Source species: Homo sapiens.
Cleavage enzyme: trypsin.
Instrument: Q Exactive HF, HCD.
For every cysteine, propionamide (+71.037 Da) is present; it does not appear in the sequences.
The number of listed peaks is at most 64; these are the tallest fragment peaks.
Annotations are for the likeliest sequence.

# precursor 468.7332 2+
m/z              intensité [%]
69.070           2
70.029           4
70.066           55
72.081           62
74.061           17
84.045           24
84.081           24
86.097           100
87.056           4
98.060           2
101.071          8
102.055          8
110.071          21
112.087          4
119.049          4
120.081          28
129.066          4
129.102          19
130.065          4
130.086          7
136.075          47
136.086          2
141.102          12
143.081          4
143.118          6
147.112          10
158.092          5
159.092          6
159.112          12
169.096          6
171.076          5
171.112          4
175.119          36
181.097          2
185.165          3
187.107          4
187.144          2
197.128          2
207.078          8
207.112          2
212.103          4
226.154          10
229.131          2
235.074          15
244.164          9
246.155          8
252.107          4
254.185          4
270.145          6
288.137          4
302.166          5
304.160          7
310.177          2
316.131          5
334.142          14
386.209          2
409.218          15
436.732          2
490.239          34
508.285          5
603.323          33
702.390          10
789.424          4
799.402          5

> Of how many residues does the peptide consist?
Its length is 7 residues.

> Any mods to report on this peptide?
Yes, the peptide bears oxidation on M1.

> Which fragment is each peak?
[(72.081, "immonium V"), (84.045, "immonium E-H2O"), (86.097, "immonium L/I"), (102.055, "immonium E"), (112.087, "immonium R-NH3"), (158.092, "y1-NH3"), (159.092, "immonium W"), (159.112, "internal SV-CO"), (169.096, "internal SV-H2O"), (171.076, "b2-CH4SO"), (175.119, "y1"), (187.107, "internal SV"), (207.078, "a2"), (235.074, "b2"), (270.145, "b3-CH4SO"), (302.166, "y4++"), (304.160, "y2"), (316.131, "b3-H2O"), (334.142, "b3"), (386.209, "y6-H2O++"), (436.732, "prec-CH4SO++"), (490.239, "y3"), (603.323, "y4"), (702.390, "y5"), (789.424, "y6")]

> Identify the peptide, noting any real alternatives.
M[Oxidation]SVIWER
Probability: 0.99
Close rivals: nothing close

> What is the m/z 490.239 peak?
The ion at m/z 490.239 is y3, corresponding to the last 3 residues (WER), charge 1+.

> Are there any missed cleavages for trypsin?
Zero missed sites.

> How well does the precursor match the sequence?
-1.8 ppm, based on a calculated m/z of 468.7340.